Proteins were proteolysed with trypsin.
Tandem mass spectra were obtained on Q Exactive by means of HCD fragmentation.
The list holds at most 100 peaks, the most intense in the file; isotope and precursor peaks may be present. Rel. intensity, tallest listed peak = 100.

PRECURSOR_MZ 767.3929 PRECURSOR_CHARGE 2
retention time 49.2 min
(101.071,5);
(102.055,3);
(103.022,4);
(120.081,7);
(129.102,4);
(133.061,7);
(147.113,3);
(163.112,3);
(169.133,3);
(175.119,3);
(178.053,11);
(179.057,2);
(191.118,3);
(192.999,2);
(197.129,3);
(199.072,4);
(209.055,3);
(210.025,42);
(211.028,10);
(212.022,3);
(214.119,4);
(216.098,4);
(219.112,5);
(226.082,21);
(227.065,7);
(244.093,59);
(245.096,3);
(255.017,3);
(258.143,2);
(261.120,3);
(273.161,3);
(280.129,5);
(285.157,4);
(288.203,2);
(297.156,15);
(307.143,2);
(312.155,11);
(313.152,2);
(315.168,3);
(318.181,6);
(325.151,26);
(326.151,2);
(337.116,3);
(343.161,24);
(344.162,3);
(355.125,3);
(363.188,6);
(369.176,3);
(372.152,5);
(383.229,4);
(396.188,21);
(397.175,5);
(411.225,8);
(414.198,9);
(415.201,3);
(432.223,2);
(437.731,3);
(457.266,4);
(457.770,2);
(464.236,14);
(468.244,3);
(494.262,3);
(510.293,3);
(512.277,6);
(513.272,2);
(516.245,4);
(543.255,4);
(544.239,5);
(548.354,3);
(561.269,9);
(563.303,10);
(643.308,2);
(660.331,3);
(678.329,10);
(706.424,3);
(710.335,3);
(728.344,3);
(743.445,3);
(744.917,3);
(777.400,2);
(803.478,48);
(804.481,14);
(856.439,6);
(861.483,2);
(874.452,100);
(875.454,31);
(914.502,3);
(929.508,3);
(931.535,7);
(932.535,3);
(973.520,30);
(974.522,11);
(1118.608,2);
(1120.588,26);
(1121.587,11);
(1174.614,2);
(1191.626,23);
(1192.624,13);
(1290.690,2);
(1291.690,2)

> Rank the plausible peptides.
ENVAFVPVDVTSEK
Est. probability: 0.99
Next best: none

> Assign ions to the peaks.
874.45 [y8], 244.09 [b2], 875.45 [y8 iso1], 973.52 [y9], 1120.59 [y10], 325.15 [b3-H2O], 343.16 [b3], 1191.63 [y11], 226.08 [b2-H2O], 396.19 [b4-H2O], 464.24 [y4], 1192.62 [y11 iso1], 974.52 [y9 iso1], 1121.59 [y10 iso1], 312.16 [internal-PVD], 563.30 [y5], 678.33 [y6], 414.20 [b4], 561.27 [b5], 411.23 [internal-VPVD], 120.08 [imm F], 227.07 [b2-NH3], 363.19 [y3], 318.18 [internal-VAF], 397.18 [b4-NH3], 219.11 [internal-AF], 544.24 [b5-NH3], 216.10 [a2], 214.12 [internal-NV], 285.16 [internal-NVA], 129.10 [y1-H2O], 543.26 [b5-H2O], 102.06 [a1], 415.20 [b4 iso1], 660.33 [b6], 437.73 [y8++], 169.13 [internal-VP-CO], 191.12 [internal-AF-CO], 245.10 [b2 iso1], 315.17 [a3], 147.11 [y1], 197.13 [internal-VP], 344.16 [b3 iso1], 777.40 [y7], 1290.69 [y12], 643.31 [b6-NH3], 258.14 [y2-H2O], 1291.69 [y12 iso1], 432.22 [internal-NVAF], 326.15 [b3-H2O iso1]